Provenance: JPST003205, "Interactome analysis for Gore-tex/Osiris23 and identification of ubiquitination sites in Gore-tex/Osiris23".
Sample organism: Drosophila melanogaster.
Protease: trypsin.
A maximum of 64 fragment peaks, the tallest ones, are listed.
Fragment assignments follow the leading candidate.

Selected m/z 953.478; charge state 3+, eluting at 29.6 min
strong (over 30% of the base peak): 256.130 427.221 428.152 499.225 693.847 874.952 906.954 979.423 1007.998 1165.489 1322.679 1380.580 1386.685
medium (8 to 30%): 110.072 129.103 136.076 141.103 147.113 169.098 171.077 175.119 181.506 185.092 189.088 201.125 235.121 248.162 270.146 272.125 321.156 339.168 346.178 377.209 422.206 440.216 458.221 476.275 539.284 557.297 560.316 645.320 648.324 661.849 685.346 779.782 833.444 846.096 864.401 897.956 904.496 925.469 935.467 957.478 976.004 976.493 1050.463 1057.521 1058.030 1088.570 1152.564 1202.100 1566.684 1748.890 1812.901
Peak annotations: immonium H at 110.072, b2-H2O at 171.077, y1 at 175.119, b2 at 189.088, internal-PAS at 256.130, b3-H2O at 270.146, internal-PSIE at 427.221, internal-PASTTV at 557.297, y5 at 560.316, y12 2+ at 645.320, y13-CH4SO 2+ at 661.849, y13 2+ at 693.847, y8 at 833.444, y17-CH4SO 2+ at 874.952, y17-H2O 2+ at 897.956, y9 at 904.496, y17 2+ at 906.954, y18 2+ at 957.478, y19-CH4SO 2+ at 976.004, y19 2+ at 1007.998, y11-CH4SO at 1088.570, y11 at 1152.564, y23 2+ at 1202.100, y13-CH4SO at 1322.679, y13 at 1386.685, y17-CH4SO at 1748.890, y17 at 1812.901
Interpretation: STVPASTTVTTPSIEPHTM(ox)ATTASNLAR
Confidence in the match: probable, 85%
Lower-ranked matches: none close
Mods: oxidation on M19 | Calculated monoisotopic mass: 2857.4128 Da | Share of listed intensity explained: 45% | Cleavages seen: 12 of 27